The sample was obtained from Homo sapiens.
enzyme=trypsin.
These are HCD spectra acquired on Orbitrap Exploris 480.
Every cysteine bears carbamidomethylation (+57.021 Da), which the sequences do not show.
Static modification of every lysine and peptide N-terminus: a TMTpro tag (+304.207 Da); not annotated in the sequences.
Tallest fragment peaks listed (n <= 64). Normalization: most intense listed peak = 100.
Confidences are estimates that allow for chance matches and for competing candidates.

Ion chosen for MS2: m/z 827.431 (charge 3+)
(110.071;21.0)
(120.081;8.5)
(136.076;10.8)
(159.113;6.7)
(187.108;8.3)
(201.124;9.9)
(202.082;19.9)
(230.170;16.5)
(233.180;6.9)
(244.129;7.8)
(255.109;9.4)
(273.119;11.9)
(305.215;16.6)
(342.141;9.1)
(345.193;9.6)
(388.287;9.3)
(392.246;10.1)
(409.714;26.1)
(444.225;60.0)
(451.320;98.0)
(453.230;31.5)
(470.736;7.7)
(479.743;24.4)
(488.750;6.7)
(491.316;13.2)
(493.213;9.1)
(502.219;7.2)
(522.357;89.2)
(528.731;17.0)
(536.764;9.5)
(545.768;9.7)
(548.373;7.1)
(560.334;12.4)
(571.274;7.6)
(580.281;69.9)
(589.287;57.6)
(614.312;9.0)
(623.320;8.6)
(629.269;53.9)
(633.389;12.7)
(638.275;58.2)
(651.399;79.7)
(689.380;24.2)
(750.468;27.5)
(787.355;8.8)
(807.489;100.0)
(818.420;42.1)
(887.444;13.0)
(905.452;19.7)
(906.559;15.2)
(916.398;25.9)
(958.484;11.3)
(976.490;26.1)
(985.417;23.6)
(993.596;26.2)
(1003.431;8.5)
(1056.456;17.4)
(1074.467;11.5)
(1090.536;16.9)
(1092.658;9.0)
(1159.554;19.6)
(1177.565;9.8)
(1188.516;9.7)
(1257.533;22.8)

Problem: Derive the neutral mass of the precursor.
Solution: 2479.271 Da. Working: subtract the proton mass 1.00728 from the m/z, then multiply by 3.

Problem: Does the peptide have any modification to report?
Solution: Yes. Modification(s): phosphorylation on S3.

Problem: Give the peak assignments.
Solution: 451.320 is y_1+, 522.357 is y_2+, 651.399 is y_3+, 750.468 is y_4+, 807.489 is y_5+, 906.559 is y_6+, 993.596 is y_7+, 1092.658 is y_8+, 392.246 is b_1+, 491.316 is b_2+, 787.355 is b_4+, 916.398 is b_5+, 1003.431 is b_6+, 1074.467 is b_7+, 1188.516 is b_8+, 633.389 is y_3-H2O+, 560.334 is b_3-H3PO4+, 689.380 is b_4-H3PO4+, 818.420 is b_5-H3PO4+, 905.452 is b_6-H3PO4+, 985.417 is b_6-H2O+, 976.490 is b_7-H3PO4+, 1056.456 is b_7-H2O+, 1090.536 is b_8-H3PO4+, 1177.565 is b_9-H3PO4+, 1257.533 is b_9-H2O+, 159.113 is internal VS-CO, 187.108 is internal VS, 201.124 is internal SL, 202.082 is internal NS, 244.129 is internal SVG, 255.109 is internal SAN-H2O, 273.119 is internal SAN, 305.215 is intact tag

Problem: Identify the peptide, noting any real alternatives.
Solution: SVS[Phospho]EESANSLVSVGVEAK (almost certain)